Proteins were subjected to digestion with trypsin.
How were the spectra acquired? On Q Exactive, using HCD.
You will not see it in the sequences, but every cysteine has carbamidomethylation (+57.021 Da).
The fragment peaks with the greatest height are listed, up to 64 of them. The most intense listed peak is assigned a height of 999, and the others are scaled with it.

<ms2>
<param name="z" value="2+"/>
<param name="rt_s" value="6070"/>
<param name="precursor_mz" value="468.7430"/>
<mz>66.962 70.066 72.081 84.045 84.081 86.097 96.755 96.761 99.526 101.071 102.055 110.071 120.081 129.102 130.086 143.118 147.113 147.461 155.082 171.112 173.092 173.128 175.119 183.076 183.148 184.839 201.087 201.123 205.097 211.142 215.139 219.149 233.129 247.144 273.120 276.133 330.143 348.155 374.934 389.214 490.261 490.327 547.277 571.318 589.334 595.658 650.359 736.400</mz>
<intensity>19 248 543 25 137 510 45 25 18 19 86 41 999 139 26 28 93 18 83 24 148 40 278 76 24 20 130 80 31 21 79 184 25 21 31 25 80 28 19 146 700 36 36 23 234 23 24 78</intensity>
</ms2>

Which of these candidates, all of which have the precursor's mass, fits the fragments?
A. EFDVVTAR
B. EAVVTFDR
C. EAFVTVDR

EAFVTVDR (C).

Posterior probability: 0.99
Peak annotations: imm(F) = 120.08; y4 = 490.26; imm(V) = 72.08; y1 = 175.12; y5 = 589.33; int. FV-28 = 219.15; a2 = 173.09; y3 = 389.21; b2 = 201.09; a1 = 102.06; int. VT = 201.12; b3-18 = 330.14; y6 = 736.40; b2-18 = 183.08; int. VT-28 = 173.13; y2-17 = 273.12; b3 = 348.16; imm(E-18) = 84.05; y5-18 = 571.32; int. FV = 247.14